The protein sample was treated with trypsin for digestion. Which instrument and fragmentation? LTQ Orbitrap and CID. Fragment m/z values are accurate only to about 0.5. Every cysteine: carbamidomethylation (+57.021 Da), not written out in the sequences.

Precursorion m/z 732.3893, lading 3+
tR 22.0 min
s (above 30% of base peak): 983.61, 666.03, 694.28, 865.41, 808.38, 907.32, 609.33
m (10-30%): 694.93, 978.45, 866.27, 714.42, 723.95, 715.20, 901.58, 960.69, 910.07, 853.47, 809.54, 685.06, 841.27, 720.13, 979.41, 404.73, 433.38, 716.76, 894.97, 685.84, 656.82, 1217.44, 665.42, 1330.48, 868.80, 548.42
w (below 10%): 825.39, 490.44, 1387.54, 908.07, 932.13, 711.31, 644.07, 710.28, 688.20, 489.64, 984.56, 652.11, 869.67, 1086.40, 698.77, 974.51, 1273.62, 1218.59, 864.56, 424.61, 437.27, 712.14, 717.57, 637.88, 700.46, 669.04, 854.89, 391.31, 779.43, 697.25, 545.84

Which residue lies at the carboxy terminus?
Arginine, symbol R.

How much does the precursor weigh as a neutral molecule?
The value is 2194.146 Da, the product of (m/z − 1.00728) and 3.

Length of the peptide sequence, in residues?
21 residues.

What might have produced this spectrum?
TKFISSDKAPAAIGPYSQGTR [secure]

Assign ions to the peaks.
404.73: y7++
433.38: y8++
609.33: y12++ or b12++
656.82: b13-H2O++
666.03: b13++
694.28: b14++ or y6-NH3
698.77: y20+++
711.31: y6
779.43: b7
808.38: y7
809.54: y7 isotope
853.47: y17++
865.41: y8
866.27: y8 isotope
907.32: b8
910.07: y18++
932.13: b18++
960.69: b19++
974.51: y19-H2O++
978.45: y9 or b9
983.61: y19++

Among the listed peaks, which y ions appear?
y6, y7, y8, y17, y18, y19 and y20.

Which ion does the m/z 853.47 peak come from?
The peak at m/z 853.47 belongs to y17++, i.e. the last 17 residues (SSDKAPAAIGPYSQGTR), charge 2+.